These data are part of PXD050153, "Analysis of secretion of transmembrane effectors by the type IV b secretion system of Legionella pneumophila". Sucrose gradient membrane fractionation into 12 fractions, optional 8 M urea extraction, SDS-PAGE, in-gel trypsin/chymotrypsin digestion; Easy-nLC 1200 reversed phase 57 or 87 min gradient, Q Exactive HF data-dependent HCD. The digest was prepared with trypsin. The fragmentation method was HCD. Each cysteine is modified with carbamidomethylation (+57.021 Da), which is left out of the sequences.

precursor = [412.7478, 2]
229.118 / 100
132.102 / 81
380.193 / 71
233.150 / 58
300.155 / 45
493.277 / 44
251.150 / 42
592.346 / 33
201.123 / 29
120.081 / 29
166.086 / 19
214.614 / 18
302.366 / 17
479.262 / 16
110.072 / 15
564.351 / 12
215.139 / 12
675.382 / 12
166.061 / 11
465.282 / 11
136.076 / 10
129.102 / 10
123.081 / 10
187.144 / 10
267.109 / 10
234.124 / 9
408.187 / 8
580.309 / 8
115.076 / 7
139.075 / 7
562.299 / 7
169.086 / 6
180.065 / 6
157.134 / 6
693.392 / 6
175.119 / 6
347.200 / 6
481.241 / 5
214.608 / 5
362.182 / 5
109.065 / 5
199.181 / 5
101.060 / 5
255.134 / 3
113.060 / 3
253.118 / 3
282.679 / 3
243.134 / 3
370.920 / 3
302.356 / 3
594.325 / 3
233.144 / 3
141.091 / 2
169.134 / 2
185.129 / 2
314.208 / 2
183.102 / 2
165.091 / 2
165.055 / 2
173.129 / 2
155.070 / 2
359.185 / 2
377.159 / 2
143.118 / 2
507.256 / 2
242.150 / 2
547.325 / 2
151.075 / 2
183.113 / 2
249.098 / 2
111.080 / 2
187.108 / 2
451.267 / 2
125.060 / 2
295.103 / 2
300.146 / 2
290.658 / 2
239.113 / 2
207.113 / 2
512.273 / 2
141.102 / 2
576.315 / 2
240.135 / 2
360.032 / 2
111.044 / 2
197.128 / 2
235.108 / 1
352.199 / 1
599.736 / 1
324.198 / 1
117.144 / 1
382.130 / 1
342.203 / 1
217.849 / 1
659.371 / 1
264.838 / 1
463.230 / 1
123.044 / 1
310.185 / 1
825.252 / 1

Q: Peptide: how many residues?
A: 7 residues.

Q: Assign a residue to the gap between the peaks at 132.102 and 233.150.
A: They sit 101.048 apart, and that matches threonine (T) (residue mass 101.048).

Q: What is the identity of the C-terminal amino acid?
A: Leucine or isoleucine (L/I).

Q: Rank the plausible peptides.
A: IHEIVTL
Estimated probability: 95%

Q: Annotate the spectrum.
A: {"110.072": "imm H", "132.102": "y_1", "173.129": "int VT-CO", "183.113": "int VT-H2O", "201.123": "int VT", "215.139": "y_2-H2O", "233.150": "y_2", "239.113": "int HE-CO", "243.134": "int EI", "249.098": "int HE-H2O", "251.150": "b_2", "267.109": "int HE", "314.208": "y_3-H2O", "342.203": "int EIV", "347.200": "b_6^2+", "352.199": "a_3", "362.182": "b_3-H2O", "380.193": "b_3", "465.282": "a_4", "479.262": "int HEIV", "493.277": "b_4", "564.351": "a_5", "592.346": "b_5", "675.382": "b_6-H2O", "693.392": "b_6"}

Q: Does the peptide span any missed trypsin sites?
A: Missed sites: 0.

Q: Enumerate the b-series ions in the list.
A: b2, b3, b4, b5 and b6.